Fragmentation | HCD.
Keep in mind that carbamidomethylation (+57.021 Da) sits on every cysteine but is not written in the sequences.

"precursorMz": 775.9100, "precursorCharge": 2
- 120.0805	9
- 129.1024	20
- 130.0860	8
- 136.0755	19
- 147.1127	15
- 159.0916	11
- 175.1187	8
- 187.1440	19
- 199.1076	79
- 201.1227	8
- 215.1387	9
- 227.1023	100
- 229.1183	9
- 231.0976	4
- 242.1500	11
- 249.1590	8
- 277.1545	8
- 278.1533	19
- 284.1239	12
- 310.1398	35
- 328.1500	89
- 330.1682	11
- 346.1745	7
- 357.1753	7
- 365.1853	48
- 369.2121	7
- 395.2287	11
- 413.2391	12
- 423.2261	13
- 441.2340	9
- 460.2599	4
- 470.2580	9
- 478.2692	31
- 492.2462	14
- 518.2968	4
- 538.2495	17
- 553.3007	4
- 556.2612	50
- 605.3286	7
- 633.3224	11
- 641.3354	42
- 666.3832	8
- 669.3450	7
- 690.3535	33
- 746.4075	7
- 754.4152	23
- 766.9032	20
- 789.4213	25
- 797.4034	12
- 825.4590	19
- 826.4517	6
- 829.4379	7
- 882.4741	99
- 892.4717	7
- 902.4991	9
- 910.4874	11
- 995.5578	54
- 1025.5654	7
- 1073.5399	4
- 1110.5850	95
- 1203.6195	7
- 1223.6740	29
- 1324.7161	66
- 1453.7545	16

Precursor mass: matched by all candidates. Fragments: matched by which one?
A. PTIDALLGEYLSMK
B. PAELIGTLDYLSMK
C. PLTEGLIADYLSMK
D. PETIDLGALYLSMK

D; PETIDLGALYLSMK. b and y ions matched in the spectrum: 9 for A, 8 for B, 10 for C and 20 for D.

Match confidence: 99%
Peak identities: y1-H2O 129.1024 | y1-NH3 130.0860 | Y immonium 136.0755 | y1 147.1127 | internal-TI-CO 187.1440 | a2 199.1076 | internal-LS 201.1227 | internal-TI 215.1387 | b2 227.1023 | internal-ID 229.1183 | internal-ET 231.0976 | internal-LGA 242.1500 | internal-LY-CO 249.1590 | internal-LY 277.1545 | y2 278.1533 | b3-H2O 310.1398 | b3 328.1500 | internal-TID 330.1682 | internal-DLGA 357.1753 | y3 365.1853 | a4 413.2391 | b4-H2O 423.2261 | b4 441.2340 | y4-H2O 460.2599 | y4 478.2692 | b5-H2O 538.2495 | b5 556.2612 | y5 641.3354 | b6 669.3450 | y6 754.4152 | precursor-H2O++ 766.9032 | b8 797.4034 | y7 825.4590 | y8 882.4741 | b9-H2O 892.4717 | b9 910.4874 | y9 995.5578 | y10 1110.5850 | y11 1223.6740 | y12 1324.7161 | y13 1453.7545